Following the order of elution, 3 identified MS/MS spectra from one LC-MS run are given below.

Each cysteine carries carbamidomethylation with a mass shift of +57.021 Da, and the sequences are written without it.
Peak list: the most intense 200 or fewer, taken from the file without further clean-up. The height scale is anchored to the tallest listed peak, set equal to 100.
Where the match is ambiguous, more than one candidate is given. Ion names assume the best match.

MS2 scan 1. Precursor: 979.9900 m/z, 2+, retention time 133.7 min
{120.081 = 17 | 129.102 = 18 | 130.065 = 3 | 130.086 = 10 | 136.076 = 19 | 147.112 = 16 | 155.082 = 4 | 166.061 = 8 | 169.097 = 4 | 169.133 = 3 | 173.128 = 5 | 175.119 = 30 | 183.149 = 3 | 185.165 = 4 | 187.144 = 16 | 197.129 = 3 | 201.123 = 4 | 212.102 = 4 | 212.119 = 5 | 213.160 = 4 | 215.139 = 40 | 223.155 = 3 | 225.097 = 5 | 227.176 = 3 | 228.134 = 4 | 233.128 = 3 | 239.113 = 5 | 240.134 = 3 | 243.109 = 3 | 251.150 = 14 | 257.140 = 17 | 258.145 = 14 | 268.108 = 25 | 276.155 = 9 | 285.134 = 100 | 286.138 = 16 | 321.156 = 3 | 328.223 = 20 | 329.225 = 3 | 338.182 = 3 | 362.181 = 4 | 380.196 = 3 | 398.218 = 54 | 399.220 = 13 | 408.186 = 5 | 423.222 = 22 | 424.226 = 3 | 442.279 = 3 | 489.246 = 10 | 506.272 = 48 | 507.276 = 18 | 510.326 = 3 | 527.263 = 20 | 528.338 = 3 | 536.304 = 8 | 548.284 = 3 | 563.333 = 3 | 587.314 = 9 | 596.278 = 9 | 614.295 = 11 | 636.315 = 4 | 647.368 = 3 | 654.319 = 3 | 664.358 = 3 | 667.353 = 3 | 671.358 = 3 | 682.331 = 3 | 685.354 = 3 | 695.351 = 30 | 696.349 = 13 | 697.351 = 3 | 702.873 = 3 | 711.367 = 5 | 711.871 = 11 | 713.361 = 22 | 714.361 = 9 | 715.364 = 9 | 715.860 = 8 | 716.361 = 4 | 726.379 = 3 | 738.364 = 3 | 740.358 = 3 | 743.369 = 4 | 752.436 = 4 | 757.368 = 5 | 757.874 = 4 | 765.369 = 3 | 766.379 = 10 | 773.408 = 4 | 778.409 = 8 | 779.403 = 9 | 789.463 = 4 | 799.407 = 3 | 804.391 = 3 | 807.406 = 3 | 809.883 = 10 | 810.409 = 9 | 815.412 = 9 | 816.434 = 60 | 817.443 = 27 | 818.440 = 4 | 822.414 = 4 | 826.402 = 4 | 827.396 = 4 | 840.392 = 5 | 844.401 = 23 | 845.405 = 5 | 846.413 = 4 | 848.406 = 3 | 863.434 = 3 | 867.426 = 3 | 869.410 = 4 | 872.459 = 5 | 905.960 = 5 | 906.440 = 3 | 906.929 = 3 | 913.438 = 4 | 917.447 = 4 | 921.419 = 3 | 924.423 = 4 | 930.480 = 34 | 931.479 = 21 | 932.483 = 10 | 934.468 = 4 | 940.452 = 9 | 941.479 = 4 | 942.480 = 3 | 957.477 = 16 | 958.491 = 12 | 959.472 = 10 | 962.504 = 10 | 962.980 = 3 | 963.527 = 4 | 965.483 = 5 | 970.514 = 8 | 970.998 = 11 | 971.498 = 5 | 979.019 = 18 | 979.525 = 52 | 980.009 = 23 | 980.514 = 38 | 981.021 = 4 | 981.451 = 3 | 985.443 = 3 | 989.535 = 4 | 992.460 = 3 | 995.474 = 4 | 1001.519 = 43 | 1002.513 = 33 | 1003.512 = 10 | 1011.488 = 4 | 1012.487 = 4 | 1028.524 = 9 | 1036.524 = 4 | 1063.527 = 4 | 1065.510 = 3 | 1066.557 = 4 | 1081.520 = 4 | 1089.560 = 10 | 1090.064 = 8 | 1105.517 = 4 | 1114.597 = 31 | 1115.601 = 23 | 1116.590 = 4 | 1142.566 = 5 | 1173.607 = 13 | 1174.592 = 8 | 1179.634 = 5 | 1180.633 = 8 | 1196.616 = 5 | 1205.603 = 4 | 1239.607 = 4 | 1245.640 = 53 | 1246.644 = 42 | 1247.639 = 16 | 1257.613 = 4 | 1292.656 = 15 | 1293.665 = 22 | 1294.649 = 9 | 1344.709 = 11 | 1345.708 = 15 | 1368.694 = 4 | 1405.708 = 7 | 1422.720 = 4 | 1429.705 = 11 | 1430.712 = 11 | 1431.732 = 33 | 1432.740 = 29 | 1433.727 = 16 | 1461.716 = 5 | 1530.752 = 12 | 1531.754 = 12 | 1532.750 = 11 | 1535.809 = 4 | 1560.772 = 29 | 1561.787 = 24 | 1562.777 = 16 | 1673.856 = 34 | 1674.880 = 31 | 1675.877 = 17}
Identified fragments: 120.081 immonium F, 136.076 immonium Y, 169.097 internal PA, 169.133 internal VP-CO, 175.119 y1, 197.129 internal VP, 212.102 internal NP, 223.155 internal HL-CO, 251.150 internal HL, 257.140 a2, 285.134 b2, 286.138 b2 iso1, 321.156 y2-NH3, 338.182 y2, 398.218 b3, 399.220 b3 iso1, 489.246 y4-NH3, 506.272 y4, 507.276 y4 iso1, 527.263 b4, 596.278 b5-H2O, 614.295 b5, 695.351 b6-H2O, 696.349 b6-H2O iso1, 697.351 b6-H2O iso2, 713.361 b6, 714.361 b6 iso1, 766.379 b14-H2O(2+), 799.407 y7-NH3, 816.434 y7, 817.443 y7 iso1, 818.440 y7 iso2, 844.401 b7, 845.405 b7 iso1, 846.413 b7 iso2, 905.960 y16(2+), 930.480 y8, 931.479 y8 iso1, 932.483 y8 iso2, 957.477 b8, 970.998 precursor-NH3(2+), 971.498 precursor-NH3(2+) iso1, 1001.519 y9, 1028.524 b9, 1114.597 y10, 1115.601 y10 iso1, 1142.566 b10, 1239.607 b11, 1245.640 y11, 1246.644 y11 iso1, 1247.639 y11 iso2, 1344.709 y12, 1345.708 y12 iso1, 1431.732 y13, 1432.740 y13 iso1, 1560.772 y14, 1561.787 y14 iso1, 1562.777 y14 iso2, 1673.856 y15
Peptide call: FHLESVMIANPNVPAYR at M+1
Reliability: strong
Intensity explained: 52%
Protein: 2-(3-amino-3-carboxypropyl)histidine synthase subunit 1 (DPH1, Q9BZG8)

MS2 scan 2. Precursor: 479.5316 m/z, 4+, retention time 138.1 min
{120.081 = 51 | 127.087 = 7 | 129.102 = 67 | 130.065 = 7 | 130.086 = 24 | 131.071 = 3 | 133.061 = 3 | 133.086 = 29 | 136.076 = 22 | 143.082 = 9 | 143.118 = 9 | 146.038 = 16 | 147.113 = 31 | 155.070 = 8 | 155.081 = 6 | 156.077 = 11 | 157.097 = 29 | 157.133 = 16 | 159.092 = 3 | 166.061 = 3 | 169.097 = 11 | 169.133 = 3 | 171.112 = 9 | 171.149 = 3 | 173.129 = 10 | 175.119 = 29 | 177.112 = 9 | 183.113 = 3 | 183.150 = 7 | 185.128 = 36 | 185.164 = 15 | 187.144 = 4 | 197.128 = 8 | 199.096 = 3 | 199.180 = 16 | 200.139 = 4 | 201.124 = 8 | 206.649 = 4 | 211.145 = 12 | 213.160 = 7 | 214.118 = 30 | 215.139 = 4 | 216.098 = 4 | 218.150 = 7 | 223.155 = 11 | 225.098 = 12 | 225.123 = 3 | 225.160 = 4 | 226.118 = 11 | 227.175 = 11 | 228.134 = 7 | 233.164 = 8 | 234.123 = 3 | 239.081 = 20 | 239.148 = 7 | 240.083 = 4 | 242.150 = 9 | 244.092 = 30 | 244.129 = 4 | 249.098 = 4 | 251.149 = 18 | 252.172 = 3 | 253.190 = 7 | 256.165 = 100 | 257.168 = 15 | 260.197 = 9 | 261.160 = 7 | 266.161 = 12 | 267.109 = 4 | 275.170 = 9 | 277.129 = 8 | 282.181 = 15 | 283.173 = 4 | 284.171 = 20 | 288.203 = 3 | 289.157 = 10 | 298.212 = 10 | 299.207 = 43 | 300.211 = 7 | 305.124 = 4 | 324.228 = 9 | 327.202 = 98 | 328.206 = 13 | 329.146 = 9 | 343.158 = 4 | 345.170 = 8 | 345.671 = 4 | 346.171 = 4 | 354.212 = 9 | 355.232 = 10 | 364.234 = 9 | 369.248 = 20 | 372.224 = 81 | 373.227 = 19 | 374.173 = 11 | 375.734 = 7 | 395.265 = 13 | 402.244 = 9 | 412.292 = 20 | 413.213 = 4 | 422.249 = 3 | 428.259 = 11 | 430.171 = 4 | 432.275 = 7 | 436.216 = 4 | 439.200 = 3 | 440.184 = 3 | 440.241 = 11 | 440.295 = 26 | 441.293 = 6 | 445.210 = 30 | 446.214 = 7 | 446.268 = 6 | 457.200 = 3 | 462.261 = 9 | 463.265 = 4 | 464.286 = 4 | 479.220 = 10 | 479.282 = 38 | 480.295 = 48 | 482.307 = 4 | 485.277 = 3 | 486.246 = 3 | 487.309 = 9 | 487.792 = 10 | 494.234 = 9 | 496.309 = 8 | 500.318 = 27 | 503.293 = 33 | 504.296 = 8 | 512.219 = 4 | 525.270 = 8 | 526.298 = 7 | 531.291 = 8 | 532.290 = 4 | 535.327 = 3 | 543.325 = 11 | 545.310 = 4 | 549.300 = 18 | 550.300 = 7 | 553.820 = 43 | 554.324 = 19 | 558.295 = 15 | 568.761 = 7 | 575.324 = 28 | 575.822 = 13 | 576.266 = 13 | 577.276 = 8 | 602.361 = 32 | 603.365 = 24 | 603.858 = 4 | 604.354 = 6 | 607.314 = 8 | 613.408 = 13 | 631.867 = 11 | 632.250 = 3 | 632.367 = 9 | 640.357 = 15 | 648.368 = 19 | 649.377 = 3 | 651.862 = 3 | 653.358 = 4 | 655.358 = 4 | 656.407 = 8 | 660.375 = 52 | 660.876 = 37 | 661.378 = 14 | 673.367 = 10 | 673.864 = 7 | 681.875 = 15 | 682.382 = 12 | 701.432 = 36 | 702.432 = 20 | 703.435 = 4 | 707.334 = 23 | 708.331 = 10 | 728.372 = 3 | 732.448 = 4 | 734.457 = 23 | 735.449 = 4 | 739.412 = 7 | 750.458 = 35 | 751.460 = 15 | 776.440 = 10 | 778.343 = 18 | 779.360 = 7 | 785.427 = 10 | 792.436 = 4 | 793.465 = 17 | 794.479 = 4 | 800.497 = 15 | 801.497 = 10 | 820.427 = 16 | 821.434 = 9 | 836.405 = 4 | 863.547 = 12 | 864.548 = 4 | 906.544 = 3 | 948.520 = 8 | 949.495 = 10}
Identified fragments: 129.102 a1, 130.086 y1-NH3, 147.113 y1, 157.097 b1, 200.139 a2, 201.124 y2-NH3, 214.118 internal AAA, 218.150 y2, 226.118 internal PGA, 228.134 b2, 242.150 y5-NH3(2+), 256.165 internal AAI, 257.168 internal AAI iso1, 275.170 y3, 298.212 internal AIL, 327.202 internal AAAI, 328.206 internal AAAI iso1, 329.146 internal GGVD, 343.158 internal VDQ, 354.212 y4-H2O, 355.232 internal AILG, 364.234 internal IHI, 369.248 internal AAIL, 372.224 y4, 373.227 y4 iso1, 375.734 y7(2+), 432.275 y8(2+), 487.792 y9-NH3(2+), 494.234 internal DQIH, 496.309 y9(2+), 500.318 y5, 545.310 y10-NH3(2+), 553.820 y10(2+), 554.324 y10(2+) iso1, 613.408 y6, 631.867 y12(2+), 632.367 y12(2+) iso1, 651.862 b13(2+), 660.375 y13(2+), 660.876 y13(2+) iso1, 661.378 y13(2+) iso2, 750.458 y7, 751.460 y7 iso1, 863.547 y8, 864.548 y8 iso1
Peptide call: (carb)-LAAAILGGVDQIHIKPGAK
Reliability: very strong
Intensity explained: 37%
Protein: rRNA 2'-O-methyltransferase fibrillarin (FBL, P22087)

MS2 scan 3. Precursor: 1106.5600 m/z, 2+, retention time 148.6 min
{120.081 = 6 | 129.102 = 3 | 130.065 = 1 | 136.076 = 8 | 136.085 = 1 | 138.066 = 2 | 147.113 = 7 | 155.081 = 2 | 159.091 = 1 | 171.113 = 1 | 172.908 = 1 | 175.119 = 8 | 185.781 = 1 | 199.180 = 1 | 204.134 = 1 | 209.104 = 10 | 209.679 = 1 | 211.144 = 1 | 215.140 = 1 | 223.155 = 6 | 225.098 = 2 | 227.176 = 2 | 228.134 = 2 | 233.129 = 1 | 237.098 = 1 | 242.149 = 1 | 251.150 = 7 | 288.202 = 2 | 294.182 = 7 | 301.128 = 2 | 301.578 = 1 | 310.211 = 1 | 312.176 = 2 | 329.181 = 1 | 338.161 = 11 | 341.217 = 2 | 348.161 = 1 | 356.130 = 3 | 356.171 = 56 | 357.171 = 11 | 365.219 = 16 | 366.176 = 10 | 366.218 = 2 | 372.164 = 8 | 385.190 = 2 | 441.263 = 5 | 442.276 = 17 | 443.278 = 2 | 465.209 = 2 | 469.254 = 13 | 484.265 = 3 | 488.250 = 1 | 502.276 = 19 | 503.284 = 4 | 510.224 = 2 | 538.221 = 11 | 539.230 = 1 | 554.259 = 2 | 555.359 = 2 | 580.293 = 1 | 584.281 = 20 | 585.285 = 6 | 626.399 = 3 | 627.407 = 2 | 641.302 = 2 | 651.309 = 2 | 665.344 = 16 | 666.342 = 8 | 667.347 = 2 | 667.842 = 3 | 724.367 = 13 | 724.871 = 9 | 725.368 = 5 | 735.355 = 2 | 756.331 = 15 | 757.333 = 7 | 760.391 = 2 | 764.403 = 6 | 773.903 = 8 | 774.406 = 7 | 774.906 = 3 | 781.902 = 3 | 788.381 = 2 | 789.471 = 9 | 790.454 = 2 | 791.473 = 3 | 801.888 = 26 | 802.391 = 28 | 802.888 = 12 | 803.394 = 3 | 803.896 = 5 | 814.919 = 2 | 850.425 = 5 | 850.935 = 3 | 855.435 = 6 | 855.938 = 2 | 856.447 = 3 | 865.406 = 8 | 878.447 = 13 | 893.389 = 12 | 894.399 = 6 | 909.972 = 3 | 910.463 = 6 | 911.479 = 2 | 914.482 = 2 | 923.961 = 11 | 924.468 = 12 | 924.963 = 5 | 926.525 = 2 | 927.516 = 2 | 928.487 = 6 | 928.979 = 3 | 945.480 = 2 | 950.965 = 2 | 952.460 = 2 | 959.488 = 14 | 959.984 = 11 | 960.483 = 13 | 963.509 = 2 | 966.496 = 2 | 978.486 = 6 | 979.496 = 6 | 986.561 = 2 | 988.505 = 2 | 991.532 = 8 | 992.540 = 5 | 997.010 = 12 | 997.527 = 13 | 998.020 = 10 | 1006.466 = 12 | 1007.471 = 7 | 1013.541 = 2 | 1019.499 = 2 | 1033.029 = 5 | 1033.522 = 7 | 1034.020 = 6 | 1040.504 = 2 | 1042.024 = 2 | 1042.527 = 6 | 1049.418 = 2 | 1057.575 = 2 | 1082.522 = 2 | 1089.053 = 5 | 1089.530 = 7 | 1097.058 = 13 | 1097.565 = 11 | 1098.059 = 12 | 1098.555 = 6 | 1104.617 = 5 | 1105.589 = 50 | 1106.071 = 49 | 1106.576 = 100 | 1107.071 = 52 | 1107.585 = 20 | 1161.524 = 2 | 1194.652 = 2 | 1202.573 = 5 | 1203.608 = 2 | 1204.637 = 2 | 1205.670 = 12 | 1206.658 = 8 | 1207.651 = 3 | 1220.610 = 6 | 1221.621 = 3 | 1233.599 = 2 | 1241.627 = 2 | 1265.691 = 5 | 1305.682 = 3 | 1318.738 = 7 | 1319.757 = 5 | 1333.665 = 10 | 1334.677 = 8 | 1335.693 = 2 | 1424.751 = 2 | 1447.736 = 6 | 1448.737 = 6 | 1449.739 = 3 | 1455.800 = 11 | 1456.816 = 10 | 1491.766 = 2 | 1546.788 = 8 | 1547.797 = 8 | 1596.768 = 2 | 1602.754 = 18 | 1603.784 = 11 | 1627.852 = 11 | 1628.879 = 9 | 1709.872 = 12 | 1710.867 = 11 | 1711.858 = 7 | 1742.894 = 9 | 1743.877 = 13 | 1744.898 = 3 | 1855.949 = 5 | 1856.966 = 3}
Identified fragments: 120.081 immonium F, 129.102 y1-H2O, 136.076 immonium Y, 147.113 y1, 199.180 internal LL-CO, 209.104 internal AH, 215.140 internal LT, 223.155 internal HI-CO, 227.176 internal LL, 228.134 internal LN, 251.150 internal HI, 294.182 y2, 301.128 internal YH, 338.161 b3-H2O, 341.217 internal LLN, 356.171 b3, 357.171 b3 iso1, 365.219 y3, 366.176 internal HID, 372.164 internal YHA, 441.263 a4, 469.254 b4, 484.265 y4-H2O, 502.276 y4, 503.284 y4 iso1, 554.259 b10(2+), 584.281 b5, 585.285 b5 iso1, 641.302 b6, 665.344 y5, 666.342 y5 iso1, 667.347 y5 iso2, 724.367 b13(2+), 724.871 b13(2+) iso1, 725.368 b13(2+) iso2, 756.331 b7, 757.333 b7 iso1, 764.403 y6, 773.903 b14(2+), 774.406 b14(2+) iso1, 774.906 b14(2+) iso2, 855.435 b15(2+), 855.938 b15(2+) iso1, 856.447 b15(2+) iso2, 878.447 y7, 893.389 b8, 894.399 b8 iso1, 923.961 b16(2+), 924.468 b16(2+) iso1, 924.963 b16(2+) iso2, 928.487 y16(2+), 950.965 b17-NH3(2+), 959.488 b17(2+), 959.984 b17(2+) iso1, 960.483 b17(2+) iso2, 988.505 y17-NH3(2+), 991.532 y8, 992.540 y8 iso1, 997.010 y17(2+), 1006.466 b9, 1007.471 b9 iso1, 1033.029 b18(2+), 1033.522 b18(2+) iso1, 1034.020 b18(2+) iso2, 1089.530 b10-H2O, 1097.058 precursor-H2O(2+), 1097.565 precursor-H2O(2+) iso1, 1098.059 precursor-H2O(2+) iso2, 1098.555 precursor-H2O(2+) iso3, 1104.617 y9, 1106.071 precursor(2+), 1106.576 precursor(2+) iso1, 1107.071 precursor(2+) iso2, 1202.573 b11-H2O, 1205.670 y10, 1220.610 b11, 1221.621 b11 iso1, 1318.738 y11, 1333.665 b12, 1334.677 b12 iso1, 1447.736 b13, 1448.737 b13 iso1, 1449.739 b13 iso2, 1455.800 y12, 1456.816 y12 iso1, 1546.788 b14, 1547.797 b14 iso1, 1627.852 y14, 1709.872 b15, 1710.867 b15 iso1, 1711.858 b15 iso2, 1742.894 y15, 1855.949 y16, 1856.966 y16 iso1
Peptide call: FAHIDGDHLTLLNVYHAFK at M+1
Reliability: strong
Intensity explained: 67%
Protein: ATP-dependent RNA helicase DHX15 (DHX15, O43143)

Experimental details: Species sampled: Homo sapiens. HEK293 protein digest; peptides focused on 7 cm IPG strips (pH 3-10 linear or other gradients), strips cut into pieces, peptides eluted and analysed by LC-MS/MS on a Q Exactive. Conditions of this sample: run type: fraction series; strain: HEK293; material: cells; dose: 250 µg peptide; fraction: 06. Proteolytic enzyme: trypsin. The method of fragmentation was HCD.